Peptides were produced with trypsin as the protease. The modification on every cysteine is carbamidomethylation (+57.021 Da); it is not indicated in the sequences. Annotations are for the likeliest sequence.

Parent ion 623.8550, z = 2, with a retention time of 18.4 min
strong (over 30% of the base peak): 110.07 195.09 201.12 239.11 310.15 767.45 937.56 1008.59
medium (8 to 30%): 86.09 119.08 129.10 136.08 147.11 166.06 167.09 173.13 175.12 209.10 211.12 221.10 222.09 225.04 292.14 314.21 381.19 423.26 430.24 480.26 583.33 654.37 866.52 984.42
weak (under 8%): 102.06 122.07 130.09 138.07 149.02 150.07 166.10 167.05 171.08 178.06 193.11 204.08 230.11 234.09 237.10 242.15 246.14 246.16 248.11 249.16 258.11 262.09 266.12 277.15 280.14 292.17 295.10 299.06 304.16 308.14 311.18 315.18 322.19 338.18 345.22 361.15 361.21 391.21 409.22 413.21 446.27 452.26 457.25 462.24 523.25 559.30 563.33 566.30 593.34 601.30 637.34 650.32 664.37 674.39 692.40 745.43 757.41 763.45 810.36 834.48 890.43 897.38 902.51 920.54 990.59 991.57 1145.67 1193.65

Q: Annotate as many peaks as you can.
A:
86.09: imm(L/I)
110.07: imm(H)
173.13: int. TV-CO
175.12: y1
201.12: int. TV
209.10: int. HA
211.12: a2
221.10: b2-H2O
239.11: b2
242.15: int. AAV
246.16: y2
280.14: int. HAA
292.14: b3-H2O
310.15: b3
322.19: int. IAH
338.18: int. HTV
345.22: y3
381.19: b4
409.22: int. AHTV
446.27: y4
452.26: a5
462.24: b5-H2O
480.26: b5
566.30: y5-NH3
583.33: y5
593.34: b6
637.34: y6-NH3
654.37: y6
664.37: b7
767.45: y7
866.52: y8
937.56: y9
990.59: y10-H2O
991.57: y10-NH3
1008.59: y10

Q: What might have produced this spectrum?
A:
- THAAVIAHTVAR - very high

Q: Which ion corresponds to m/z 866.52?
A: m/z 866.52 is identified as y8, representing the last 8 residues (VIAHTVAR), charge 1+.

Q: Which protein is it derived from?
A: 60S ribosomal protein L32 (A0A5K4F7C5), residues 93 to 104; number of other genes with the same peptide: 1.

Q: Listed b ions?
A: b2, b3, b4, b5, b6 and b7.